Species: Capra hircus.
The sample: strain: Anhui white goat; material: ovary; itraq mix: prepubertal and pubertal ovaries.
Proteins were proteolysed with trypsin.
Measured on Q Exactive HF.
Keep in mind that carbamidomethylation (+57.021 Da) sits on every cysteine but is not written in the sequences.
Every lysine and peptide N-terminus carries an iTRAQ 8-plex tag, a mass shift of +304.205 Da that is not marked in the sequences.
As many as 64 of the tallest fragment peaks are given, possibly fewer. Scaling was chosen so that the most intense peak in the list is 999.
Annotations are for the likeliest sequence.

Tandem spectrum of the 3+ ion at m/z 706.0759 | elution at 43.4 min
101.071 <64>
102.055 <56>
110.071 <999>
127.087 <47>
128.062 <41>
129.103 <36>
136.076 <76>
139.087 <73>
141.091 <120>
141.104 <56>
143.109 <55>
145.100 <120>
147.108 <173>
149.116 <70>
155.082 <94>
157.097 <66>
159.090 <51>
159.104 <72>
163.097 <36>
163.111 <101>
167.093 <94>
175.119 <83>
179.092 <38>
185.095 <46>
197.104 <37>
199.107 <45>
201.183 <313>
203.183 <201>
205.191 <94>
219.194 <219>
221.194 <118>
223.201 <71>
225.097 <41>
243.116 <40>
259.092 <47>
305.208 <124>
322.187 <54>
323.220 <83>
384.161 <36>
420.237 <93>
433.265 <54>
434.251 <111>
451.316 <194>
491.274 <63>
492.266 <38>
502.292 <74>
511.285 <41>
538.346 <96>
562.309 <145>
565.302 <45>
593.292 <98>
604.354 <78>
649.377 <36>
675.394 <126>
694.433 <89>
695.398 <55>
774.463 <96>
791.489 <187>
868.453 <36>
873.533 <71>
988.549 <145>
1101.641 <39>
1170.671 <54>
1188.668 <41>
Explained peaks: 101.07 Q immonium, 102.06 E immonium, 110.07 H immonium, 305.21 intact tag, 434.25 b1, 451.32 y1, 538.35 y2, 562.31 b2, 675.39 b3, 694.43 y4, 774.46 b4, 791.49 y5, 873.53 b5, 988.55 b6, 1101.64 b7, 1170.67 b8-H2O, 1188.67 b8
Best match: EQIVVDLSHPGVSK (confident, 99%)
Modifications: only the fixed ones
Formula: C80[13C]14H158N24[15N]2O28
Monoisotopic mass: 2115.2149 Da
Error: -4.3 ppm
Share of listed intensity explained: 42%
Backbone bonds with an ion: 12 of 13
Observed mass: 2115.206 Da
Residues whose order the peaks leave open: G11-V12